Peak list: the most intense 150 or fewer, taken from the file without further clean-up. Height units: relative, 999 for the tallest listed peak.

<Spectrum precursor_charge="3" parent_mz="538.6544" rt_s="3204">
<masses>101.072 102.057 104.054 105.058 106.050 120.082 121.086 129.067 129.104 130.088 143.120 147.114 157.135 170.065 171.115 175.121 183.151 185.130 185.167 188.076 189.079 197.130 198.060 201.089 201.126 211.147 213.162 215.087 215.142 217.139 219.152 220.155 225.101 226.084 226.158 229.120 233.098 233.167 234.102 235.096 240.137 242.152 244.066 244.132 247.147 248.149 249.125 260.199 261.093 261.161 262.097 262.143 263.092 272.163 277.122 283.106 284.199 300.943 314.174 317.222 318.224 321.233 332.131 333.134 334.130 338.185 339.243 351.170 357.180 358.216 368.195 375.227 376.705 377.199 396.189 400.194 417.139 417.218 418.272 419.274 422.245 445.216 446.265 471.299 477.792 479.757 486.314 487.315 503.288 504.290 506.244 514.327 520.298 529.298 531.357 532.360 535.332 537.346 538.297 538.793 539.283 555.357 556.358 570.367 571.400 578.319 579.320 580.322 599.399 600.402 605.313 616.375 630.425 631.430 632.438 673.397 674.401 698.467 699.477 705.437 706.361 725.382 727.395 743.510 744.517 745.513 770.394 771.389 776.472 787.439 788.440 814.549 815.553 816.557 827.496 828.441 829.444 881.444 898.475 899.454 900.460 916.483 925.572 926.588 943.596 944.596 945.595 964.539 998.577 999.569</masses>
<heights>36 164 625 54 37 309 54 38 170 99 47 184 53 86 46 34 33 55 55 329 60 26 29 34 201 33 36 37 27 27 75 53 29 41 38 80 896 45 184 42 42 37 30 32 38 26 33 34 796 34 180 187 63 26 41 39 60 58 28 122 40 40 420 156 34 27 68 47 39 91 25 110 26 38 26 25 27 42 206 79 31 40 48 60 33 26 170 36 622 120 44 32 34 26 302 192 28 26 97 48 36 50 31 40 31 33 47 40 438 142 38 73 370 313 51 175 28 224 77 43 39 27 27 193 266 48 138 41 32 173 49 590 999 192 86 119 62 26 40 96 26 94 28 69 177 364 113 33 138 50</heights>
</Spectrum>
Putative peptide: KPLFIVENGLGALDK
Estimated probability: 0.99
Modified residues: none; Chemical formula: C75H124N18O21; Error: +13.9 ppm; Share of listed intensity explained: 27%; Stretches of unproven order: K1-P2
Peak annotations:
y(1) +K: 147.11
y(2) +D: 262.14
y(3) +L: 375.23
y(4) +A: 446.27
y(5) +G: 503.29
y(6) +L: 616.38
y(7) +G: 673.40
y(8) +N: 787.44
y(9) +E: 916.48
b(2) +KP: 226.16
b(3) +L: 339.24
b(4) +F: 486.31
b(5) +I: 599.40
b(6) +V: 698.47
b(9) +ENG: 998.58
y(1)-H2O: 129.10
y(1)-NH3: 130.09
y(2)-H2O: 244.13
y(9)-H2O: 898.48
y(9)-NH3: 899.45
b(3)-H2O: 321.23
a(5): 571.40
LGA internal: 242.15
GALD internal: 357.18
PLF internal: 358.22
PLFI internal: 471.30
PLFIV internal: 570.37
immonium E: 102.06
immonium F: 120.08
immonium F M+1: 121.09
b(4) M+1: 487.32
y(5) M+1: 504.29
b(5) M+1: 600.40
y(7) M+1: 674.40
b(6) M+1: 699.48
y(8) M+1: 788.44
y(9)-NH3 M+1: 900.46
Probable second peptide in the scan: MEALVLTGIK (2+), giving y(2) 260.20, b(2) 261.09, y(3) 317.22, b(3) 332.13, y(4) 418.27, b(4) 445.22, y(5) 531.36, y(6) 630.43, y(7) 743.51, y(8) 814.55, y(9) 943.60

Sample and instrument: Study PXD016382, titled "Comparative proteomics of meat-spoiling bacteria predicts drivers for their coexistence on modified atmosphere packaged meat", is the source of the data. The protein sample was treated with trypsin for digestion. Instrument: Q Exactive HF-X (fragmentation by HCD).